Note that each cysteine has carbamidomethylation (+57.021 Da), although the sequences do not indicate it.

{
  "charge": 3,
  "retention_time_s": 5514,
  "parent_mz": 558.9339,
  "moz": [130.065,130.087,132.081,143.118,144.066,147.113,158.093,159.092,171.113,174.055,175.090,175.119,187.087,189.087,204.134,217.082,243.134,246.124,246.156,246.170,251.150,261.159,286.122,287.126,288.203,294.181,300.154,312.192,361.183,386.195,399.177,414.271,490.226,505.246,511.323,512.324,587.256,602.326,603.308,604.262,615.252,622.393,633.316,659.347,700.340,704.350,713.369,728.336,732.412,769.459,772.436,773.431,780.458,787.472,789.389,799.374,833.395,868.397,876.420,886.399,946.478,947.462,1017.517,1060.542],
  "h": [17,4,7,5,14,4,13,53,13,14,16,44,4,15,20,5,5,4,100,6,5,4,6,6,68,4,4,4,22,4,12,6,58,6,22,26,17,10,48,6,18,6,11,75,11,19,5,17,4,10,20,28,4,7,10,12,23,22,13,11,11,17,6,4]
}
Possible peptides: {"DTFNHLASWLEDAR": "99%"}
Modified residues: none
Formula: C74H107N21O24
Precursor mass error: +0.1 ppm
Bond coverage: 10 of 13
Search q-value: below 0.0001
Source protein: Ras-related protein Rab-2-B (KK1_046246, A0A151QRM5)
Species: Cajanus cajan
Observed mass: 1673.780 Da
Residues whose order the peaks leave open: D1-T2, F3-H5
Fragment matches: 175.119 [y1]; 246.156 [y2]; 361.183 [y3]; 490.226 [y4]; 603.308 [y5]; 789.389 [y6]; 876.420 [y7]; 947.462 [y8]; 1060.542 [y9]; 217.082 [b2]; 615.252 [b5]; 728.336 [b6]; 799.374 [b7]; 886.399 [b8]; 158.093 [y1-NH3]; 386.195 [y6-H2O²⁺]; 868.397 [b8-H2O]; 189.087 [a2]; 587.256 [a5]; 700.340 [a6]; 243.134 [LE internal]; 251.150 [HL internal]; 399.177 [FNH internal]; 159.092 [immonium W]
Looks chimeric with: VKTPTLFLLGAQDLR [z=3] - 288.203 [y2]; 602.326 [y5]; 659.347 [y6]; 772.436 [y7]; 787.472 [b7]

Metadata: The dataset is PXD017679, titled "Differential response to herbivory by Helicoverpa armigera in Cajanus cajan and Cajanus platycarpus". The sample was taken from Cajanus cajan. Sample conditions: material: leaf. Cleaved with trypsin. Mass spectrometer: Q Exactive HF.